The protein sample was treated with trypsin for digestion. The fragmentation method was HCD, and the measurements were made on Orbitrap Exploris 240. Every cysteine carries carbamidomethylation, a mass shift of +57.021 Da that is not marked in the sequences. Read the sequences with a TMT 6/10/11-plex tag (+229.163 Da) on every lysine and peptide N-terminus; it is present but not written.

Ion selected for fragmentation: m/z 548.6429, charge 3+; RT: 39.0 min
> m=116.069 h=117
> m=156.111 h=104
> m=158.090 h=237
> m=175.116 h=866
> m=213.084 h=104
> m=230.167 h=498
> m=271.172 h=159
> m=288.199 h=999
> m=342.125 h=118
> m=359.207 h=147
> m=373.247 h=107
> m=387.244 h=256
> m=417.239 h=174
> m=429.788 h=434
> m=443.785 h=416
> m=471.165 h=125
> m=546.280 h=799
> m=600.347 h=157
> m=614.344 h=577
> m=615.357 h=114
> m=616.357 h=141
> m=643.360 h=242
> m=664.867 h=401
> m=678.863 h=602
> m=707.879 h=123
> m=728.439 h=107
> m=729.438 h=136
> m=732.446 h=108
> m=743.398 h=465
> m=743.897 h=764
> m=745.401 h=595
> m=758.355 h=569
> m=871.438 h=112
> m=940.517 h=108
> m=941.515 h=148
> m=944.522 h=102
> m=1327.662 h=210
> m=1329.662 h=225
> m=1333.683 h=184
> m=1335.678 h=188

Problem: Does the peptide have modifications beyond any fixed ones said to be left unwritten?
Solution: Yes, this peptide carries deamidation on Q1.

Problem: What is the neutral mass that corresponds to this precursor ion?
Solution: The value is 1642.907 Da, the product of (m/z − 1.00728) and 3.

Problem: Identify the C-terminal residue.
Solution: It is arginine (R).

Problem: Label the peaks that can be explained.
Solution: y1 +R = 175.116 | y2 +L = 288.199 | y3 +E = 417.239 | y4 +E = 546.280 | y6 +PD = 758.355 | y7 +I = 871.438 | y9^2 +GK = 643.360 | b1 +Q(deam) = 359.207 | b3^2 +GK = 387.244 | b4^2 +I = 443.785 | b7^2 +PDE = 614.344 | b8^2 +E = 678.863 | y1-NH3 = 158.090 | y2-NH3 = 271.172 | int. PD = 213.084 | int. PDE = 342.125 | int. PDEE = 471.165 | whole tag = 230.167

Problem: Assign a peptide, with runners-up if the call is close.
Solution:
* Q(deam)GKIPDEELR	99%

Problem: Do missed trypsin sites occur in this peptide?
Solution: n = 1; after K3.